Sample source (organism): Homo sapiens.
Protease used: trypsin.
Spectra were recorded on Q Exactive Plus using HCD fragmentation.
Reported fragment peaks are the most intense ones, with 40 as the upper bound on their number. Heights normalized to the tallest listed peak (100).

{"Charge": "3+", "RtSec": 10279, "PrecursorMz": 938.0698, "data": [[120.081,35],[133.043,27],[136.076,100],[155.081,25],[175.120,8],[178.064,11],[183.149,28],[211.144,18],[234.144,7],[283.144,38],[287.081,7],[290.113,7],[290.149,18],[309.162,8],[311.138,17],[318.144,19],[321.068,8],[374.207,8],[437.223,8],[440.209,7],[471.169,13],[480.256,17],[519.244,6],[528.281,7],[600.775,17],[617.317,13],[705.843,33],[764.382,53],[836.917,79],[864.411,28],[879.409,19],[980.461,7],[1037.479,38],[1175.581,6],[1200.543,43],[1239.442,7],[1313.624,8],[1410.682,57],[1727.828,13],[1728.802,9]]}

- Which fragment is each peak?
  175.12: y1 | 480.26: y4 | 617.32: y5 | 309.16: y5++ | 764.38: y6 | 879.41: y7 | 440.21: y7++ | 980.46: y8 | 1037.48: y9 | 519.24: y9++ | 1200.54: y10 | 600.78: y10++ | 1313.62: y11 | 1410.68: y12 | 705.84: y12++ | 1727.83: y15 | 864.41: y15++ | 311.14: b2 | 471.17: b3 | 283.14: a2 | 155.08: int. PG | 183.15: int. PI-CO | 211.14: int. PI | 318.14: int. PGY | 321.07: int. C[Carbamidomethyl]C[Carbamidomethyl] | 374.21: int. YPI | 528.28: int. PGYPI | 120.08: immonium F | 133.04: immonium C(cam) | 136.08: immonium Y

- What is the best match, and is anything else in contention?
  {"YFC[Carbamidomethyl]C[Carbamidomethyl]GSYFPGYPIYGTN[Deamidated]FHGTFR": "99%"}

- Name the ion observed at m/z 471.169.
  m/z 471.169, ion b3, the first 3 residues (YFC), charge 1+.

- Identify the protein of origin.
  Keratin-associated protein 7-1 (KRTAP7-1, Q8IUC3), residues 4 to 26.